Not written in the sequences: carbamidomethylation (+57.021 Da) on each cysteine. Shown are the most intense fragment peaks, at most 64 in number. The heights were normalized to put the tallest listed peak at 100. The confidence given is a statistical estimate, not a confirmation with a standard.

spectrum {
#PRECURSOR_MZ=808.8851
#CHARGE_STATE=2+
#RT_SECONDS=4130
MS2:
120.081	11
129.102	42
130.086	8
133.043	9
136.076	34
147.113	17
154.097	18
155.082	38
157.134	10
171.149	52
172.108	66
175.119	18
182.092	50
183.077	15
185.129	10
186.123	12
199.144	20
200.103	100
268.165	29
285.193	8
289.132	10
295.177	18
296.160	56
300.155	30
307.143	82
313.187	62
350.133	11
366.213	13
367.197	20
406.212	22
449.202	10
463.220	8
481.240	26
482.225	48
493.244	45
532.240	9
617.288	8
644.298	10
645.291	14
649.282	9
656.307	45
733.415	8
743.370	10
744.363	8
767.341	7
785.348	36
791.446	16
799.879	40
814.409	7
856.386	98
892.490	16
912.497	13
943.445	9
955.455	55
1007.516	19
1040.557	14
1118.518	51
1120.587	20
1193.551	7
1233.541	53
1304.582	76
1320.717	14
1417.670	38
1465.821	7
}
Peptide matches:
1. QAIADYVAEYSVCK [very high]
Chemical formula: C71H109N17O24S
Precursor error: +0.3 ppm
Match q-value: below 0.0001
Organism: Dicentrarchus labrax
Order not fixed by the main ion series: Q1-A2
What each peak is: y1-H2O at 129.102, y1-NH3 at 130.086, immonium C(cam) at 133.043, immonium Y at 136.076, y1 at 147.113, int(AI-CO) at 157.134, a2 at 172.108, b2-H2O at 182.092, b2-NH3 at 183.077, int(AI) at 185.129, b2 at 200.103, a3 at 285.193, y2-H2O at 289.132, b3-H2O at 295.177, b3-NH3 at 296.160, int(IAD) at 300.155, y2 at 307.143, b3 at 313.187, int(ADY) at 350.133, b4-H2O at 366.213, b4-NH3 at 367.197, y3 at 406.212, int(ADYV) at 449.202, int(IADY) at 463.220, b5-H2O at 481.240, b5-NH3 at 482.225, y4 at 493.244, b6-H2O at 644.298, b6-NH3 at 645.291, y5 at 656.307, b7-H2O at 743.370, b7-NH3 at 744.363, y6-H2O at 767.341, y6 at 785.348, precursor-H2O++ at 799.879, b8-H2O at 814.409, y7 at 856.386, b9-H2O at 943.445, y8 at 955.455, y9 at 1118.518, b11-H2O at 1193.551, y10 at 1233.541, y11 at 1304.582, y12 at 1417.670

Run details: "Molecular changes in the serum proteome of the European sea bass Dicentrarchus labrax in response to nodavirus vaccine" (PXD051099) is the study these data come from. The sample under study is from Dicentrarchus labrax. Sample conditions: material: blood serum. Enzyme used for proteolysis: trypsin. Data were collected on Orbitrap Exploris 480.